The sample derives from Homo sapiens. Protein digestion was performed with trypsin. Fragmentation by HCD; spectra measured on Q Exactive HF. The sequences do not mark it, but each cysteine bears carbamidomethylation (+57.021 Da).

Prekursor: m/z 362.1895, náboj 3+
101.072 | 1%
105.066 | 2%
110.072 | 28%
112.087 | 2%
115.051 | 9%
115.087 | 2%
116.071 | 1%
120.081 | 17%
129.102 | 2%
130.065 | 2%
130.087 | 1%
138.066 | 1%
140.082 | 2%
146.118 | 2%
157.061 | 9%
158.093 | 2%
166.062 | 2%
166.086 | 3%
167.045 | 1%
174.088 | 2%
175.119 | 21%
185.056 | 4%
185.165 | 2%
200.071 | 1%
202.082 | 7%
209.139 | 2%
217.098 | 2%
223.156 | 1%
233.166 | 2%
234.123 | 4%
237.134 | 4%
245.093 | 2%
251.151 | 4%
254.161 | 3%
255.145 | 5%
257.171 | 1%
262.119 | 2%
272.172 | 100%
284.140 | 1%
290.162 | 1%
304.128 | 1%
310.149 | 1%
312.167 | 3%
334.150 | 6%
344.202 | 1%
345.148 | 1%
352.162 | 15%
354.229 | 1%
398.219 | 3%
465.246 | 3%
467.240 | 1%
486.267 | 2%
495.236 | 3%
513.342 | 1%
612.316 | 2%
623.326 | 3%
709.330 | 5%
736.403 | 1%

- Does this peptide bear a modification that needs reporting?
  Nope.

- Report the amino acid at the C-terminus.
  The residue is arginine (R).

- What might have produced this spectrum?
  SNFLHVDPR
Certainty: high, 99%

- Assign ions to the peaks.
  175.119 is y1, 272.172 is y2, 486.267 is y4, 623.326 is y5, 312.167 is y5²⁺, 736.403 is y6, 202.082 is b2, 158.093 is y1-NH3, 254.161 is y2-H2O, 255.145 is y2-NH3, 185.056 is b2-NH3, 174.088 is a2, 209.139 is internal HV-CO, 223.156 is internal LH-CO, 234.123 is internal NF-CO, 237.134 is internal HV, 251.151 is internal LH, 262.119 is internal NF, 352.162 is internal HVD, 398.219 is internal FLH, 465.246 is internal LHVD, 110.072 is imm. H, 112.087 is imm. R-NH3, 120.081 is imm. F